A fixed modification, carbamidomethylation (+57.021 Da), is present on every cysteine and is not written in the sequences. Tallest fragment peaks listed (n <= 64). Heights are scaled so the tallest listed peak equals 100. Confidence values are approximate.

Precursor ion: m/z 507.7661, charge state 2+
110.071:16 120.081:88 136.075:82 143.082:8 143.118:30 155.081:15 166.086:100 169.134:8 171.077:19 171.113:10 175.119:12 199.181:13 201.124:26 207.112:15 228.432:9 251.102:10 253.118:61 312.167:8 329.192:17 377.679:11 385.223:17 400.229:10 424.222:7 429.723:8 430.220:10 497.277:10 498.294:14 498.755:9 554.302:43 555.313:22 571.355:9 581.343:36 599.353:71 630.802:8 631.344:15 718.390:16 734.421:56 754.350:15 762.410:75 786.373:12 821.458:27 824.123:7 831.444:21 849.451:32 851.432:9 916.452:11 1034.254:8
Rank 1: RLDLTYSF
Certainty: confident, 98%
Next best: none
Modified residues: none | Theoretical neutral mass: 1013.5182 Da | Error: -0.5 ppm | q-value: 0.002 | Peptide ends: one end was not made by the enzyme | Residues the ladder does not order: R1-D3
Annotation: 120.081 [imm F], 136.075 [imm Y], 166.086 [y1], 251.102 [internal-YS], 253.118 [y2], 385.223 [b3], 498.294 [b4], 498.755 [precursor-18^2+], 571.355 [a5], 581.343 [b5-18], 599.353 [b5], 734.421 [a6], 762.410 [b6], 831.444 [b7-18], 849.451 [b7]

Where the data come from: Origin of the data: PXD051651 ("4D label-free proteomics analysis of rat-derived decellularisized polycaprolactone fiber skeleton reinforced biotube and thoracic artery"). Sample source (organism): Rattus norvegicus. Sample conditions: material: decellularized polycaprolactone fiber reinforced biotube. The protein sample was treated with trypsin for digestion. Note that the data were acquired on Orbitrap Fusion with HCD fragmentation.